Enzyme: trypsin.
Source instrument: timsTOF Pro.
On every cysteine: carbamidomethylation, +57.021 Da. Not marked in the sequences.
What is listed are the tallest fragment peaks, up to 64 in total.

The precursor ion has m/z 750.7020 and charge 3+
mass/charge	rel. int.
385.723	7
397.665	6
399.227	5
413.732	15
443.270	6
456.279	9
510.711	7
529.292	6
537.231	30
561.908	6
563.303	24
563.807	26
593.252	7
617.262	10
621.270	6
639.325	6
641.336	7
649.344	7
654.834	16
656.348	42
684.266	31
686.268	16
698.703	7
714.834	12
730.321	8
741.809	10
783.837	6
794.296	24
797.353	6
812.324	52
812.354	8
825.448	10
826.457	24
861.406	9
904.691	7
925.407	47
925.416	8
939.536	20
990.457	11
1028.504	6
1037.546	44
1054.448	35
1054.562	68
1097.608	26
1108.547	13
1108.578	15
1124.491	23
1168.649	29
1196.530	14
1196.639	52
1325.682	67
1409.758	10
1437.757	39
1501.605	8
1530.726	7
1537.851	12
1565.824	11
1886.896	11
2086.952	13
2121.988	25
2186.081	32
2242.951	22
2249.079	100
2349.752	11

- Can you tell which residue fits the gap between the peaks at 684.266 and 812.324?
  The spacing comes out at 128.058. That corresponds to glutamine (Q), residue mass 128.059.

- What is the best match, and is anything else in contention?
  KNYLHIGIDAAELQM[+15.9949]GDSMK
How sure: highly likely, 95%

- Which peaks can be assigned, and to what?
  m/z 397.67: y7-H2O++
m/z 413.73: b7++
m/z 537.23: y5
m/z 563.30: b10++
m/z 563.81: b10++ isotope
m/z 639.33: b5-NH3
m/z 654.83: b12-NH3++
m/z 656.35: b5
m/z 684.27: y6
m/z 812.32: y7
m/z 826.46: b7
m/z 861.41: y8-CH4SO
m/z 925.42: y8
m/z 939.54: b8
m/z 990.46: y9-CH4SO
m/z 1037.55: b9-NH3
m/z 1054.45: y9
m/z 1054.56: b9
m/z 1108.58: b10-NH3
m/z 1168.65: a11
m/z 1196.53: y11
m/z 1196.64: b11
m/z 1325.68: b12
m/z 2086.95: b19-NH3
m/z 2121.99: y19